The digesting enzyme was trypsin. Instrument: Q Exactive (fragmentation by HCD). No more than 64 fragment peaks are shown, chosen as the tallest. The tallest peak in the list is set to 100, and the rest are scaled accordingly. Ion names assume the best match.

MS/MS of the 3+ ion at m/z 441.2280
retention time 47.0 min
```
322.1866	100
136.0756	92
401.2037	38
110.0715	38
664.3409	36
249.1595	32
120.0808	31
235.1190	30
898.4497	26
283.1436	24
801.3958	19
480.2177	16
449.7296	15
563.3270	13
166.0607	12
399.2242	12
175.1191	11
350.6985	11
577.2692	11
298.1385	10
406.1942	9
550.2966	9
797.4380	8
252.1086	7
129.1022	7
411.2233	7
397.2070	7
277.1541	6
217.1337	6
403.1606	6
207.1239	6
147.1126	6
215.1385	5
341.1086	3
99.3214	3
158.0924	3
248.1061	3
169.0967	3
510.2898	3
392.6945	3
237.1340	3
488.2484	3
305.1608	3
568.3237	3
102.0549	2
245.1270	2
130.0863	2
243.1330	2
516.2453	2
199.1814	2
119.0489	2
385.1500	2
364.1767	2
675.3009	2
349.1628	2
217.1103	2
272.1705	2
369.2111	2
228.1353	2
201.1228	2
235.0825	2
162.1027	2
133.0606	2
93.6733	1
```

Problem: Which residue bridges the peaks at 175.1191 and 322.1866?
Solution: The gap is 147.0675, which matches phenylalanine (F), residue mass 147.0684.

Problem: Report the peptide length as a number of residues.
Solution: 10 residues.

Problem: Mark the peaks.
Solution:
175.12	y1
322.19	y2
550.30	y4
664.34	y5
801.40	y6
401.20	y6++
898.45	y7
449.73	y7++
277.15	b2
158.09	y1-NH3
305.16	y2-NH3
392.69	y6-NH3++
249.16	a2
207.12	int(PH-CO)
217.13	int(FP-CO)
228.14	int(NL)
235.12	int(PH)
245.13	int(FP)
252.11	int(HN)
349.16	int(PHN)
480.22	int(HNLD)
577.27	int(PHNLD)
110.07	immonium H
120.08	immonium F
136.08	immonium Y

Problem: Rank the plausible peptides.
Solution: LYFPHNLDFR - 0.99

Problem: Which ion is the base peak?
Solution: The m/z 322.1866 peak is y2, meaning the last 2 residues (FR), charge 1+.

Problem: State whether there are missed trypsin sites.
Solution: It has none.